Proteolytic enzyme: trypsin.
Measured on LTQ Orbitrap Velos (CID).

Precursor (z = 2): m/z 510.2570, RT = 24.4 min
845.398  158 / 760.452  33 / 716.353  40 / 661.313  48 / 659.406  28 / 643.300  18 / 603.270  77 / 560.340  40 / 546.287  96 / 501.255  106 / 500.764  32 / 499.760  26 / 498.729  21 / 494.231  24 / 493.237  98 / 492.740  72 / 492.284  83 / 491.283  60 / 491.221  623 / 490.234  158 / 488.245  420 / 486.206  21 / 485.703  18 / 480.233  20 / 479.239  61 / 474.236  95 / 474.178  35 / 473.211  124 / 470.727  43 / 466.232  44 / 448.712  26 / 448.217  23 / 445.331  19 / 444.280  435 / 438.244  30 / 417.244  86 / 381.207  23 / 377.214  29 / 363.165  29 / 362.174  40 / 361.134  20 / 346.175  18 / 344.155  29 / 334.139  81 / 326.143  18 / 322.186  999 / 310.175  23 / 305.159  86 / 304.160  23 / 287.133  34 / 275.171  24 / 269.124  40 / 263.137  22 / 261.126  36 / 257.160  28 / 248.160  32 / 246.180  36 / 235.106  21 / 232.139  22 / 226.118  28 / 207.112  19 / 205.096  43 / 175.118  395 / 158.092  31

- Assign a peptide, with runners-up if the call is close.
  TTRDQ(+0.98)IER (0.99)

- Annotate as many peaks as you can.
  y1 at 175.118 | b7 at 845.398 | precursor-H2O++ at 501.255 | y4 at 546.287 | y3 at 417.244 | b5 at 603.270 | y5 at 661.313 | b6 at 716.353 | y2-NH3 at 287.133 | y1-NH3 at 158.092 | y2 at 304.160 | y5-H2O at 643.300

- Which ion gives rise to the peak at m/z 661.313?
  Ion y5 is the peak at m/z 661.313: the last 5 residues (DQIER), charge 1+.

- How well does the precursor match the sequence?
  From the calculated m/z, 510.2594, an error of -4.8 ppm follows.

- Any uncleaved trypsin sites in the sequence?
  Missed after R3; count 1.